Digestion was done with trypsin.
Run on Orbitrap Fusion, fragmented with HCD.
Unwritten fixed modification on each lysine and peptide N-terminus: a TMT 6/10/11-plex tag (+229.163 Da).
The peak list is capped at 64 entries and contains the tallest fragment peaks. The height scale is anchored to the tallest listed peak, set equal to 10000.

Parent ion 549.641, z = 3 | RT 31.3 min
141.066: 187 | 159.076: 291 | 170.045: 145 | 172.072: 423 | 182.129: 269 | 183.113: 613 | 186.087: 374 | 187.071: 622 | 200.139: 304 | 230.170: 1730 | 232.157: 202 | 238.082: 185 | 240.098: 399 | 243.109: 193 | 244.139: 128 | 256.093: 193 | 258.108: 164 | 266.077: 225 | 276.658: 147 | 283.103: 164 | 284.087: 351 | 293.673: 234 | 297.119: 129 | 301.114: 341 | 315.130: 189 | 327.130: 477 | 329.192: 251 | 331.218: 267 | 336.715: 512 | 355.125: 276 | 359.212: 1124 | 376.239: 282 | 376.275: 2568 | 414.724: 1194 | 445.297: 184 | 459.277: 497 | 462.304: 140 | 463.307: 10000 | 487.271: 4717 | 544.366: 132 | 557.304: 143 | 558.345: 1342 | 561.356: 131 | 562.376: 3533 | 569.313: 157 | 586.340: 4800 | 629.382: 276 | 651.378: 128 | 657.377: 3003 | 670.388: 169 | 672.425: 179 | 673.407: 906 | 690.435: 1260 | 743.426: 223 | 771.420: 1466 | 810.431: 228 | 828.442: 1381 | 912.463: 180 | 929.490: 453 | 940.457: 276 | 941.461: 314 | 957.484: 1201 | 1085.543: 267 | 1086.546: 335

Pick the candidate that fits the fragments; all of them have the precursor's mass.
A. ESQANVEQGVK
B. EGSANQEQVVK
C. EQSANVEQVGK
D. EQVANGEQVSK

Best fit: D
Tally of matched b and y ions: 2 for A, 2 for B, 3 for C and 13 for D.

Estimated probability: 0.99
Fragment assignments:
  463.307 y2
  586.340 b3
  487.271 b2
  562.376 y3
  657.377 b4
  376.275 y1
  230.170 tag ion
  771.420 b5
  828.442 b6
  558.345 a3
  690.435 y4
  957.484 b7
  359.212 b1
  673.407 y4-NH3
  187.071 internal GE
  336.715 y4-H2O(2+)
  459.277 a2
  929.490 a7
  172.072 internal NG
  240.098 internal EQ-H2O
  186.087 internal AN
  301.114 internal NGE
  1086.546 b8 13C
  941.461 b7-NH3 13C
  159.076 internal GE-CO
  940.457 b7-NH3
  629.382 a4
  331.218 a1
  1085.543 b8
  810.431 b6-H2O
  743.426 a5
  232.157 y2(2+)
  243.109 internal ANG
  315.130 internal GEQ
  445.297 y2-H2O
  672.425 y4-H2O
  283.103 internal NGE-H2O
  258.108 internal EQ
  569.313 b3-NH3
  544.366 y3-H2O
  297.119 internal GEQ-H2O